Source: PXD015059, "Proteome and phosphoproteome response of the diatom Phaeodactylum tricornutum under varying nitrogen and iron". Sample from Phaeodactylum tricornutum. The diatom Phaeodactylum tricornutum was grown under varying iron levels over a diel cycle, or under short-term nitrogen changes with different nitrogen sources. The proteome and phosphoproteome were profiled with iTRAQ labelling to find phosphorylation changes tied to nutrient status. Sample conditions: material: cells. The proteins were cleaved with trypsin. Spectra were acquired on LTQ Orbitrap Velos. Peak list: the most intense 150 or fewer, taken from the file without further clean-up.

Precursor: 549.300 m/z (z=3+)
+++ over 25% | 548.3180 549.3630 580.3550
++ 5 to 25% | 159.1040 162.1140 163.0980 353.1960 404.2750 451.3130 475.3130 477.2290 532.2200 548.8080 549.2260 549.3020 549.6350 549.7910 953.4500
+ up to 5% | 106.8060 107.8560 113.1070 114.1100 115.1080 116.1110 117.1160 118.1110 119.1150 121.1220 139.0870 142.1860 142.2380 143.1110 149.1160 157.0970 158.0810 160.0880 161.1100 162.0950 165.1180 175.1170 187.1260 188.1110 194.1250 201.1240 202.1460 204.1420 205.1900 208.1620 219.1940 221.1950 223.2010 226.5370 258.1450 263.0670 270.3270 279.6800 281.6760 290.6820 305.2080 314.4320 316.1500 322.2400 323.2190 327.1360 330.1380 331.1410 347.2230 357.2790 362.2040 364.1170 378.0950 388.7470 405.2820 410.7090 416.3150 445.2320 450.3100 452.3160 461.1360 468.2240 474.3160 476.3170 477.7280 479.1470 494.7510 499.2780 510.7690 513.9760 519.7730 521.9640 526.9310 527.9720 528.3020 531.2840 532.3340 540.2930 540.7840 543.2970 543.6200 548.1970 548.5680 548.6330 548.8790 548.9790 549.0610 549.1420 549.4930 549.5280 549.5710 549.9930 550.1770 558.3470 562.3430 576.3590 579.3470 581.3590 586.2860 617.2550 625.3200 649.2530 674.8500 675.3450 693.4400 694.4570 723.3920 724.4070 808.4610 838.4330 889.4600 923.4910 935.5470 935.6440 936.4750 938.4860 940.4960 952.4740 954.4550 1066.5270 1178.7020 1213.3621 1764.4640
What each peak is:
tag reporter	113.1070
tag reporter	114.1100
tag reporter	115.1080
tag reporter	116.1110
tag reporter	117.1160
tag reporter	118.1110
tag reporter	119.1150
tag reporter	121.1220
internal-M[+15.9949]D	263.0670
y2-H2O(2+)	281.6760
y2(2+)	290.6820
cleaved tag	305.2080
y3(2+)	347.2230
internal-M[+15.9949]DD	378.0950
b1	404.2750
b1 13C	405.2820
y1	451.3130
y1 13C	452.3160
b2	475.3130
b2 13C	476.3170
p-H2O(3+)	543.2970
p-NH3(3+)	543.6200
b3-H2O	558.3470
y2-H2O	562.3430
b3	576.3590
y2	580.3550
y2 13C	581.3590
y7(2+)	586.2860
y3	693.4400
b4	723.3920
y4	808.4610
y5	923.4910
b6	953.4500
b6 13C	954.4550
b7	1066.5270
Leading candidate: [+304.2054]-VATM[+15.9949]DDIEK[+304.2054]
Conf.: 0.99
Cleavages seen: 8 of 8
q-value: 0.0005
Protein match: Iron-binding zinc finger CDGSH type domain-containing protein (PTTT1_LOCUS25756, A0A8J9SAA9)
Protein's organism: Phaeodactylum tricornutum
Neutral mass: 1644.878 Da